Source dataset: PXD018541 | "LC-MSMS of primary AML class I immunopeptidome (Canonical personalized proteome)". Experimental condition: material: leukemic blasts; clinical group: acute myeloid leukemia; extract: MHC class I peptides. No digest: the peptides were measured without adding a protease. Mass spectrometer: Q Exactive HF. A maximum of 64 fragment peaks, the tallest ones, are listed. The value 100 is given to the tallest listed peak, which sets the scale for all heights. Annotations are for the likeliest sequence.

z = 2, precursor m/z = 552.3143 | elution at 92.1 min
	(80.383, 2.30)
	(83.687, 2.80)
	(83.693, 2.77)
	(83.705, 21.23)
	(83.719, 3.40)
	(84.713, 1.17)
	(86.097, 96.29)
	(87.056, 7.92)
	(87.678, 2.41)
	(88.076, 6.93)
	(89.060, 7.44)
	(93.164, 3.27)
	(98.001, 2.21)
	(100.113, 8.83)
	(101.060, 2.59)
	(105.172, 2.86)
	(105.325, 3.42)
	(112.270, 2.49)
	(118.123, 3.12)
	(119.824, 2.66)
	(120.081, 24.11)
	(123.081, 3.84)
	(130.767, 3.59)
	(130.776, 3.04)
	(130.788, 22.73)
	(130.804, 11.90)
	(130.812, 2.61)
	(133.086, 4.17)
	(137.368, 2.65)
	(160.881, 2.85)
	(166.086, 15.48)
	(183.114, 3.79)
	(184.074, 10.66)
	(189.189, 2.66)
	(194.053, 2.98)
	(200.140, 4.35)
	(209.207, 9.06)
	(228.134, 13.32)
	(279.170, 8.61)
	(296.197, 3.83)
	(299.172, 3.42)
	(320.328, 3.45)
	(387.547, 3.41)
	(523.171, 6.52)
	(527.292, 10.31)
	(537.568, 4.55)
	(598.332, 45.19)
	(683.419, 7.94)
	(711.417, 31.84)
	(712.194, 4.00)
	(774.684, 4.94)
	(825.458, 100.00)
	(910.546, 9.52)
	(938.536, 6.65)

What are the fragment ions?
166.086: y1, 279.170: y2, 527.292: b4, 598.332: b5, 711.417: b6, 825.458: b7, 938.536: b8, 683.419: a6, 910.546: a8, 200.140: internal LN-28, 228.134: internal LN, 299.172: internal ALN, 86.097: immonium L/I, 87.056: immonium N, 120.081: immonium F

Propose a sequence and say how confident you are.
RLQEALNLF - 99%

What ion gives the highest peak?
Peak at m/z 825.458, assigned b7: the first 7 residues (RLQEALN), charge 1+.

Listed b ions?
b4, b5, b6, b7 and b8.

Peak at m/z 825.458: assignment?
For m/z 825.458, the assignment is b7: the first 7 residues (RLQEALN), charge 1+.

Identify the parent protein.
Guanine nucleotide-binding protein G(s) subunit alpha isoforms short (GNAS, P63092), residues 265 to 273.